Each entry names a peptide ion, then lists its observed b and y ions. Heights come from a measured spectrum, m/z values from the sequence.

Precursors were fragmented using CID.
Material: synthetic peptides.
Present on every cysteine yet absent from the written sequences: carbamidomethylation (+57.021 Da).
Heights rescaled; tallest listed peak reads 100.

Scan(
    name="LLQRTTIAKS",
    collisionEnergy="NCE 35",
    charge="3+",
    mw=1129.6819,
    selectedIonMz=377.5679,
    productMz=[209.64, 227.18, 234.14, 256.17, 260.16, 305.18, 306.70, 310.68, 355.23, 357.22, 388.73, 413.76, 418.27, 449.28, 452.76, 509.31, 511.34, 513.33, 519.31, 612.38, 620.36, 713.43, 826.51, 897.55],
    relInt=[1, 15, 1, 1, 1, 3, 1, 1, 2, 8, 4, 1, 6, 1, 100, 23, 1, 19, 2, 1, 1, 1, 1, 1],
    assignment=["y4(2+)", "b2", "y2", "b4(2+)", "y5(2+)", "y3", "b5(2+)", "y6(2+)", "b3", "b6(2+)", "y7(2+)", "b7(2+)", "y4", "b8(2+)", "y8(2+)", "y9(2+)", "b4", "b9(2+)", "y5", "b5", "y6", "b6", "b7", "b8"]
)

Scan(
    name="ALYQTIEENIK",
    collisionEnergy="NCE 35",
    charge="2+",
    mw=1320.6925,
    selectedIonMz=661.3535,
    productMz=[185.13, 260.20, 348.19, 373.21, 374.24, 476.25, 503.28, 569.29, 577.30, 625.83, 632.33, 690.38, 745.41, 819.42, 846.46, 948.47, 974.52, 1062.51, 1137.58, 1175.59, 1250.66],
    relInt=[1, 11, 16, 1, 25, 16, 36, 90, 28, 16, 88, 27, 60, 18, 100, 18, 50, 95, 34, 39, 1],
    assignment=["b2", "y2", "b3", "y6(2+)", "y3", "b4", "y4", "y9(2+)", "b5", "y10(2+)", "y5", "b6", "y6", "b7", "y7", "b8", "y8", "b9", "y9", "b10", "y10"]
)

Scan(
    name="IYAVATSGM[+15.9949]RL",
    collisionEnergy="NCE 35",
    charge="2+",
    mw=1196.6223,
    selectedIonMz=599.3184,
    productMz=[277.15, 288.20, 348.19, 376.19, 425.73, 435.24, 447.26, 461.24, 492.26, 518.30, 533.77, 542.78, 579.29, 619.34, 680.34, 706.38, 751.38, 763.40, 850.45, 910.43, 921.48, 1066.54, 1084.55],
    relInt=[36, 5, 44, 1, 1, 6, 35, 9, 45, 33, 56, 8, 41, 10, 72, 12, 100, 2, 35, 4, 57, 1, 2],
    assignment=["b2", "y2", "b3", "y7(2+)", "y8(2+)", "y3", "b4", "y9(2+)", "y4", "b5", "b10(2+)", "y10(2+)", "y5", "b6", "y6", "b7", "y7", "b8", "y8", "b9", "y9", "b10", "y10"]
)

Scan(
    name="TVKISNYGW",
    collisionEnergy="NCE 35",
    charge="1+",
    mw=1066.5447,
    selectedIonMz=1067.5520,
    productMz=[329.22, 425.18, 442.30, 529.33, 539.22, 626.26, 643.38, 739.34, 806.44, 863.46, 867.44, 966.50],
    relInt=[4, 3, 37, 18, 6, 13, 16, 23, 82, 51, 100, 5],
    assignment=["b3", "y3", "b4", "b5", "y4", "y5", "b6", "y6", "b7", "b8", "y7", "y8"]
)

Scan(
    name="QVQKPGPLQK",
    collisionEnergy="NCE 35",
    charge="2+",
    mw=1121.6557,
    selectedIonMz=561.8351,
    productMz=[228.13, 275.17, 291.17, 319.68, 320.19, 356.19, 368.21, 384.24, 388.26, 424.75, 448.27, 484.29, 485.31, 488.78, 497.81, 542.33, 581.34, 638.36, 639.38, 735.41, 767.48, 848.50, 895.54, 976.56, 994.60],
    relInt=[8, 3, 1, 1, 1, 8, 1, 4, 2, 2, 7, 11, 7, 25, 12, 15, 1, 1, 100, 1, 19, 3, 26, 5, 4],
    assignment=["b2", "y2", "b5(2+)", "b6(2+)", "y6(2+)", "b3", "b7(2+)", "y7(2+)", "y3", "b8(2+)", "y8(2+)", "b4", "y4", "b9(2+)", "y9(2+)", "y5", "b5", "b6", "y6", "b7", "y7", "b8", "y8", "b9", "y9"]
)

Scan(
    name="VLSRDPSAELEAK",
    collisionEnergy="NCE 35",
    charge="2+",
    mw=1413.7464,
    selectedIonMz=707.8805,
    productMz=[213.16, 218.15, 300.19, 347.19, 378.21, 413.72, 456.29, 460.28, 478.25, 480.24, 534.79, 558.29, 571.32, 589.32, 599.31, 601.80, 634.83, 658.35, 660.36, 668.37, 747.39, 755.40, 826.44, 844.44, 955.48, 959.47, 1068.57, 1115.57, 1197.61, 1202.60, 1268.65, 1315.69],
    relInt=[1, 14, 1, 7, 2, 1, 10, 24, 8, 2, 6, 4, 100, 7, 21, 7, 8, 3, 9, 7, 2, 9, 19, 93, 51, 9, 30, 1, 79, 2, 36, 1],
    assignment=["b2", "y2", "b3", "y3", "b7(2+)", "b8(2+)", "b4", "y4", "b9(2+)", "y9(2+)", "b10(2+)", "y10(2+)", "b5", "y5", "b11(2+)", "y11(2+)", "b12(2+)", "y12(2+)", "y6", "b6", "y7", "b7", "b8", "y8", "b9", "y9", "b10", "y10", "b11", "y11", "b12", "y12"]
)

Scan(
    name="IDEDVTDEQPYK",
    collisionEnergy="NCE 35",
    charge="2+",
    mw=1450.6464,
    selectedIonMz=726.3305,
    productMz=[229.12, 310.18, 358.16, 390.18, 407.23, 440.71, 473.19, 490.24, 535.29, 572.26, 612.27, 664.33, 669.79, 673.30, 779.36, 788.33, 880.40, 917.37, 979.47, 1045.43, 1094.50, 1142.48, 1223.54, 1305.55, 1338.57],
    relInt=[4, 2, 4, 1, 33, 1, 8, 1, 11, 24, 5, 14, 3, 7, 30, 7, 100, 9, 17, 24, 15, 1, 12, 7, 4],
    assignment=["b2", "y2", "b3", "y6(2+)", "y3", "y7(2+)", "b4", "y8(2+)", "y4", "b5", "y10(2+)", "y5", "y11(2+)", "b6", "y6", "b7", "y7", "b8", "y8", "b9", "y9", "b10", "y10", "b11", "y11"]
)

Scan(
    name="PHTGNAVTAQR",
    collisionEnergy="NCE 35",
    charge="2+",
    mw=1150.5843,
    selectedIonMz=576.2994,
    productMz=[175.12, 235.12, 289.64, 303.18, 336.17, 339.17, 374.21, 380.21, 393.19, 425.21, 459.24, 475.26, 489.24, 507.23, 527.77, 645.37, 677.34, 759.41, 778.38, 816.43, 849.42, 917.48, 977.48, 1054.54],
    relInt=[2, 95, 1, 4, 6, 1, 4, 1, 1, 1, 1, 15, 2, 3, 45, 6, 9, 7, 2, 33, 1, 100, 4, 1],
    assignment=["y1", "b2", "b6(2+)", "y2", "b3", "b7(2+)", "y3", "y7(2+)", "b4", "b9(2+)", "y9(2+)", "y4", "b10(2+)", "b5", "y10(2+)", "y6", "b7", "y7", "b8", "y8", "b9", "y9", "b10", "y10"]
)

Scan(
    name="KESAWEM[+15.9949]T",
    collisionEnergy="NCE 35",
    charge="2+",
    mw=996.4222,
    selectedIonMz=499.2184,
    productMz=[258.14, 267.10, 345.18, 366.17, 396.14, 416.21, 439.69, 582.22, 602.29, 653.26, 731.34, 740.29, 869.33, 878.37],
    relInt=[8, 22, 10, 1, 47, 34, 80, 30, 100, 8, 47, 12, 1, 45],
    assignment=["b2", "y2", "b3", "b6(2+)", "y3", "b4", "b7(2+)", "y4", "b5", "y5", "b6", "y6", "y7", "b7"]
)

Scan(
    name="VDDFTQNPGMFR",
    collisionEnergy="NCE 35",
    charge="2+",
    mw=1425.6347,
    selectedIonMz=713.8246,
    productMz=[215.10, 322.19, 330.13, 361.18, 425.21, 453.23, 475.73, 477.20, 510.25, 549.26, 578.25, 606.78, 607.30, 664.29, 706.30, 721.35, 820.35, 849.40, 917.40, 950.45, 974.42, 1097.52, 1105.46, 1212.55, 1252.53, 1327.57],
    relInt=[1, 13, 7, 1, 1, 7, 1, 6, 5, 3, 7, 7, 100, 3, 11, 42, 33, 32, 2, 35, 4, 7, 9, 4, 5, 1],
    assignment=["b2", "y2", "b3", "y6(2+)", "y7(2+)", "y3", "y8(2+)", "b4", "y4", "y9(2+)", "b5", "y10(2+)", "y5", "y11(2+)", "b6", "y6", "b7", "y7", "b8", "y8", "b9", "y9", "b10", "y10", "b11", "y11"]
)

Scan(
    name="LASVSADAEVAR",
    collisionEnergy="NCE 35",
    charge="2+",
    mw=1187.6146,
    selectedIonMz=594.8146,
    productMz=[175.12, 185.13, 246.16, 272.16, 345.22, 366.19, 371.23, 409.70, 458.26, 459.24, 474.27, 502.75, 529.30, 538.27, 545.30, 644.33, 660.33, 715.36, 731.37, 818.40, 844.40, 917.47, 943.47, 1004.50, 1014.51, 1075.54],
    relInt=[2, 5, 6, 6, 9, 1, 7, 2, 6, 2, 11, 27, 8, 4, 14, 7, 36, 3, 35, 100, 4, 12, 4, 35, 3, 1],
    assignment=["y1", "b2", "y2", "b3", "y3", "y7(2+)", "b4", "y8(2+)", "b5", "y9(2+)", "y4", "y10(2+)", "b6", "y11(2+)", "y5", "b7", "y6", "b8", "y7", "y8", "b9", "y9", "b10", "y10", "b11", "y11"]
)

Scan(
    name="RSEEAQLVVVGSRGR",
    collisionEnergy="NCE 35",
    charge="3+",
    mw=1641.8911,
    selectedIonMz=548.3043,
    productMz=[175.12, 187.10, 194.62, 232.14, 238.14, 244.14, 266.65, 287.14, 316.19, 351.16, 365.72, 373.18, 388.24, 407.71, 415.25, 457.24, 471.80, 475.27, 502.23, 506.77, 532.30, 556.31, 571.34, 573.26, 628.34, 631.36, 635.86, 700.39, 701.32, 706.39, 730.43, 734.90, 743.90, 814.41, 829.50, 913.47, 942.58, 1012.54, 1070.64, 1111.61, 1168.63, 1255.66],
    relInt=[3, 1, 1, 5, 1, 3, 2, 2, 10, 5, 14, 11, 1, 29, 9, 24, 13, 14, 19, 6, 48, 1, 47, 15, 1, 33, 38, 33, 72, 16, 27, 29, 100, 62, 8, 35, 1, 17, 1, 1, 1, 1],
    assignment=["y1", "b3(2+)", "y3(2+)", "y2", "y4(2+)", "b2", "y5(2+)", "b5(2+)", "y6(2+)", "b6(2+)", "y7(2+)", "b3", "y3", "b7(2+)", "y8(2+)", "b8(2+)", "y9(2+)", "y4", "b4", "b9(2+)", "y5", "b10(2+)", "y11(2+)", "b5", "b12(2+)", "y6", "y12(2+)", "y13(2+)", "b6", "b13(2+)", "y7", "b14(2+)", "y14(2+)", "b7", "y8", "b8", "y9", "b9", "y10", "b10", "b11", "b12"]
)

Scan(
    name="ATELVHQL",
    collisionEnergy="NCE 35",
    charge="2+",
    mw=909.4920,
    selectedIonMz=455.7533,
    productMz=[132.10, 173.09, 260.16, 302.13, 305.19, 326.18, 369.71, 390.21, 397.22, 415.22, 420.23, 496.29, 514.29, 609.37, 651.35, 738.41, 779.40, 839.46],
    relInt=[2, 29, 10, 19, 1, 1, 21, 14, 98, 47, 16, 100, 45, 61, 8, 99, 10, 1],
    assignment=["y1", "b2", "y2", "b3", "y5(2+)", "b6(2+)", "y6(2+)", "b7(2+)", "y3", "b4", "y7(2+)", "y4", "b5", "y5", "b6", "y6", "b7", "y7"]
)